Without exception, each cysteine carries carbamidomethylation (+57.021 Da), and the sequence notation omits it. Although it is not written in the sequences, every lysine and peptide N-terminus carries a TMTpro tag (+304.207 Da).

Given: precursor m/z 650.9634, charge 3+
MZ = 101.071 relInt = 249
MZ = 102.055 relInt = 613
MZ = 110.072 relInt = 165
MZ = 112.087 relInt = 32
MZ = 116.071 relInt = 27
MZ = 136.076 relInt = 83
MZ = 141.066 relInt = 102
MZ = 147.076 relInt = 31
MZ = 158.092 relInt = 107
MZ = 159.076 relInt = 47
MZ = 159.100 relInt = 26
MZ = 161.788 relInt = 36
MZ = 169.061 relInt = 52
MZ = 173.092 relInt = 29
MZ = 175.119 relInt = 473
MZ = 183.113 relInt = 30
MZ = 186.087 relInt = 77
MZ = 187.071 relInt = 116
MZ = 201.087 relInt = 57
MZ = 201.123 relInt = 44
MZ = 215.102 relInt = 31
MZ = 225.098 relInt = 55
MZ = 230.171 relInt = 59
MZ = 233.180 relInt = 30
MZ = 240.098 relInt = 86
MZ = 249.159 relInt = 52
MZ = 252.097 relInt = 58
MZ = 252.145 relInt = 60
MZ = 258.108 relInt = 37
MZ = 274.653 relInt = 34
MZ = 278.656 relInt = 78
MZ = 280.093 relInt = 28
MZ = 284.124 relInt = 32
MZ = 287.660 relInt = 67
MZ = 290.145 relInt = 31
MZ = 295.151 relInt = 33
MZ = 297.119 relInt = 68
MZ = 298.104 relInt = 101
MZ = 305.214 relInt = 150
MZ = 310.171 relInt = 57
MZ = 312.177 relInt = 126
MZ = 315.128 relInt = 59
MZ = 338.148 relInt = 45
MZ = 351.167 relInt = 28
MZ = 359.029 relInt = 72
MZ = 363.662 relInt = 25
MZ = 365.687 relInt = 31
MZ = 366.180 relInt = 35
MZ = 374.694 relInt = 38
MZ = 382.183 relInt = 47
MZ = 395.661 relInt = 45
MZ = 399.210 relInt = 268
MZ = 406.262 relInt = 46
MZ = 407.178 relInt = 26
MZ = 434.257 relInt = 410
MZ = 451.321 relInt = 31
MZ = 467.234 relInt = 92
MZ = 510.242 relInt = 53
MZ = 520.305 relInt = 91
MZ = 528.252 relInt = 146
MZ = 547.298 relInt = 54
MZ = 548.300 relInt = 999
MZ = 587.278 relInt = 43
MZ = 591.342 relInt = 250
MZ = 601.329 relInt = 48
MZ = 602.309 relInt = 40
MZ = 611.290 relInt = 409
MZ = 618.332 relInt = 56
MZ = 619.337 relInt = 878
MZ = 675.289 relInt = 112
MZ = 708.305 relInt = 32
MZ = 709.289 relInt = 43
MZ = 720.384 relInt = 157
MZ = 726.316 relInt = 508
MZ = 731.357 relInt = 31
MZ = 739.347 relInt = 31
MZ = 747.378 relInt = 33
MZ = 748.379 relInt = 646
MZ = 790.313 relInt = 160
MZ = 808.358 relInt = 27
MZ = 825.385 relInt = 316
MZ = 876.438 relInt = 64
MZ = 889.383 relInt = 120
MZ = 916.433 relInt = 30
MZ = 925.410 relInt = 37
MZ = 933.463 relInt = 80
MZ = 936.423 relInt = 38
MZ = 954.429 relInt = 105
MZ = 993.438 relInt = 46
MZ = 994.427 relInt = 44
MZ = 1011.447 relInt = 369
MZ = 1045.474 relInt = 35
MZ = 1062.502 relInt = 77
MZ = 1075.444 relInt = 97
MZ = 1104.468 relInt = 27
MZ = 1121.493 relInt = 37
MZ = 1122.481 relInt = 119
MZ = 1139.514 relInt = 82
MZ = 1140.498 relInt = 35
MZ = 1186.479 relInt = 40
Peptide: ENAEQGEVDM(ox)ESHR - 0.99
Modifications: oxidation on M10
Formula: C71[13C]7H124N22[15N]2O32S
Theoretical neutral mass: 1949.8710 Da
Error: -1.3 ppm
Matched intensity: 82%
Bonds covered: 13 of 13
Species: Homo sapiens
Observed mass: 1949.868 Da
Ions assigned:
- immonium Q, 101.071
- immonium E, 102.055
- immonium H, 110.072
- immonium R-NH3, 112.087
- y1-NH3, 158.092
- internal GE-CO, 159.076
- internal GE-H2O, 169.061
- internal AE-CO, 173.092
- y1, 175.119
- internal NA, 186.087
- internal GE, 187.071
- internal AE, 201.087
- internal VD, 215.102
- internal SH, 225.098
- internal EQ-H2O, 240.098
- internal EQ, 258.108
- y2-NH3, 295.151
- internal NAE-H2O, 297.119
- cleaved tag, 305.214
- y2, 312.177
- internal NAE, 315.128
- y5 2+, 338.148
- y6-CH4SO 2+, 363.662
- y3-NH3, 382.183
- y6 2+, 395.661
- y3, 399.210
- a1, 406.262
- b1, 434.257
- y4-H2O, 510.242
- a2, 520.305
- y4, 528.252
- b2, 548.300
- a3, 591.342
- b3-H2O, 601.329
- b3-NH3, 602.309
- y5-CH4SO, 611.290
- b3, 619.337
- y5, 675.289
- a4, 720.384
- y6-CH4SO, 726.316
- b4-NH3, 731.357
- b4, 748.379
- y6, 790.313
- y7-CH4SO, 825.385
- b5, 876.438
- y7, 889.383
- b6-NH3, 916.433
- b6, 933.463
- y8-CH4SO, 954.429
- y9-CH4SO, 1011.447
- b7-NH3, 1045.474
- b7, 1062.502
- y9, 1075.444
- y10-CH4SO, 1139.514
- y10-NH3, 1186.479

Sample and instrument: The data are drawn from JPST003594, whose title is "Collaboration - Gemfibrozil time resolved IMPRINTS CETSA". Organism(s): Homo sapiens. Experimental condition: strain: PC3; fraction: 12. Digestion protease: trypsin. Instrument: Q Exactive; fragmentation: HCD.